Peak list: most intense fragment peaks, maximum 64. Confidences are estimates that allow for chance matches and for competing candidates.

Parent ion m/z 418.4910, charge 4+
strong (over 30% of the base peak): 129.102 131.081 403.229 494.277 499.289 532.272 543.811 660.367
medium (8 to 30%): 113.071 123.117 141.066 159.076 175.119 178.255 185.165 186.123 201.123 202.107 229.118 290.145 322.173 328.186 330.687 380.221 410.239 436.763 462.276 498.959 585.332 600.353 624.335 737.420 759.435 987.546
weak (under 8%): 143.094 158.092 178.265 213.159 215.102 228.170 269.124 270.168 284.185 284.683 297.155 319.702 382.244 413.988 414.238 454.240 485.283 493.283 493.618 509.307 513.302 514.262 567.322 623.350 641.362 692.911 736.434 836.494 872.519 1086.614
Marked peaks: 131.081 (a2) | 141.066 (b2-H2O) | 158.092 (y1-NH3) | 159.076 (b2) | 175.119 (y1) | 185.165 (internal-IV-CO) | 186.123 (internal-GK) | 201.123 (internal-DL-CO) | 213.159 (internal-IV) | 215.102 (internal-VD) | 228.170 (internal-VK) | 229.118 (internal-DL) | 269.124 (b3-H2O) | 290.145 (y2) | 322.173 (y5-NH3++) | 328.186 (internal-IVD) | 330.687 (y5++) | 380.221 (y6++) | 403.229 (y3) | 413.988 (p-H2O++++) | 414.238 (p-NH3++++) | 436.763 (y7++) | 454.240 (b5-H2O) | 462.276 (y12+++) | 494.277 (y8++) | 514.262 (y4-H2O) | 532.272 (y4) | 543.811 (y9++) | 567.322 (b6-H2O) | 585.332 (b6) | 600.353 (y10++) | 660.367 (y5) | 692.911 (y12++) | 759.435 (y6) | 872.519 (y7) | 987.546 (y8) | 1086.614 (y9)
First choice: GTQGKIVDLVKELDR
Posterior probability: 99%
Mods: none
Calculated mass: 1669.9363 Da
Error: -0.8 ppm
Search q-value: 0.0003
Precursor neutral mass: 1669.935 Da
Residues whose order the peaks leave open: G1-T2, G4-K5

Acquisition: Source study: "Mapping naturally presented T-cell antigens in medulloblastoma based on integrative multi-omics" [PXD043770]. The material is from Homo sapiens. Sample conditions: material: brain tumor tissue; clinical group: medulloblastoma; extract: HLA class II immunoprecipitation (Tü39 and L243). Measurement was carried out with no protease digestion. Data were collected with HCD fragmentation on Orbitrap Fusion Lumos.